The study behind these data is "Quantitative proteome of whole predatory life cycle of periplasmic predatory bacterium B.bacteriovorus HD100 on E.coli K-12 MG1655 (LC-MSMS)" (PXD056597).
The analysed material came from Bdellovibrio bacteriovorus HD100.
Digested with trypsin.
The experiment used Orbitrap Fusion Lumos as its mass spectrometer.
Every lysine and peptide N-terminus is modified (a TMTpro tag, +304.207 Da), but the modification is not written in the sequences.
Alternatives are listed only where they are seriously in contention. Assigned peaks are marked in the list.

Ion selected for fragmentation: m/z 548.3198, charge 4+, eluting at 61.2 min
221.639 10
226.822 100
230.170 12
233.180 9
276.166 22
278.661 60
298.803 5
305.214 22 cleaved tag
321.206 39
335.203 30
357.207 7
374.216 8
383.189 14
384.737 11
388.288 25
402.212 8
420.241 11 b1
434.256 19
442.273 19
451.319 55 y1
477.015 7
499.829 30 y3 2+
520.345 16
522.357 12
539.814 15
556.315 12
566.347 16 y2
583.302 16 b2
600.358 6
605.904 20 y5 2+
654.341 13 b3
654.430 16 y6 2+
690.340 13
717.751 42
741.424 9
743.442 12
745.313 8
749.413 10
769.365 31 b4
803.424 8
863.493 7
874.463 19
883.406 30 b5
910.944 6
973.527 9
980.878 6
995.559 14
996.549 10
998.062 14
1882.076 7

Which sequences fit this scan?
{"DYADNPLVKDK": "99%"}
Probable co-eluting peptide: HNIVAIADIDTR, charge 3, m/z 547.98; its peaks: y2 276.166, b2 556.315, y6 690.340, y7 803.424, y8 874.463, y9 973.527